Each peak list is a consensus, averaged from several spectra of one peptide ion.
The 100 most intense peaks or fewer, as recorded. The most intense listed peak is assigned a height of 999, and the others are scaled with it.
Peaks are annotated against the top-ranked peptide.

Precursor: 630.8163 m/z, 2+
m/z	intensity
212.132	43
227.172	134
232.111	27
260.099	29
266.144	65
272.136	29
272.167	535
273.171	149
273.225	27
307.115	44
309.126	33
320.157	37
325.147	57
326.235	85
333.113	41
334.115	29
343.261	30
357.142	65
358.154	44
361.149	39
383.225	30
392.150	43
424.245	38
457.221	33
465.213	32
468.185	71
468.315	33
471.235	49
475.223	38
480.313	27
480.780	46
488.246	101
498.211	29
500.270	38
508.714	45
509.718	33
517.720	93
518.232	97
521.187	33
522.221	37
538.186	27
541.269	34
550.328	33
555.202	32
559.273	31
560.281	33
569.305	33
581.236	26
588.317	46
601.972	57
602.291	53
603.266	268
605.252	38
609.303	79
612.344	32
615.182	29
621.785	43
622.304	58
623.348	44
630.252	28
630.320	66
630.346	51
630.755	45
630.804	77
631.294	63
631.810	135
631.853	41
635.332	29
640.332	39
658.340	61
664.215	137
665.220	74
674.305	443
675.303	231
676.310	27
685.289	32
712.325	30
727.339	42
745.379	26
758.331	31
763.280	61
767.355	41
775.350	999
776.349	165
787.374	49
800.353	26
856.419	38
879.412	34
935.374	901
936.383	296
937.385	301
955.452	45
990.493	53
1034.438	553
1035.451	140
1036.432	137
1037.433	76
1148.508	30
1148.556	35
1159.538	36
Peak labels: b2 = 227.172, int(VC(cam)-CO) = 232.111, int(VC(cam)) = 260.099, y2 = 272.167, y2 isotope = 273.171, b3 = 326.235, int(C(cam)TA) = 333.113, int(VC(cam)T) = 361.149, y8 2+ = 468.185, y4-H2O = 498.211, y9-H2O 2+ = 508.714, y9 2+ = 517.720, b5-H2O = 569.305, y5 = 603.266, precursor-H2O 2+ = 621.785, precursor-NH3 2+ = 622.304, a6 = 630.346, precursor 2+ = 630.804, b6-H2O = 640.332, b6 = 658.340, y6 = 674.305, y6 isotope = 675.303, y6 2nd isotope = 676.310, b7 = 745.379, y7-NH3 = 758.331, y7 = 775.350, y7 isotope = 776.349, b8-H2O = 856.419, y8 = 935.374, y8 isotope = 936.383, y8 2nd isotope = 937.385, y9 = 1034.438, y9 isotope = 1035.451
Candidate peptides:
1. LLVC(cam)TASEDPR: confident
Modified residues: carbamidomethylation on C4
Cleavages seen: 7 of 10
Residues whose order the peaks leave open: E8-D9, P10-R11

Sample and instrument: The sample under study is from Zea mays. The method of fragmentation was CID.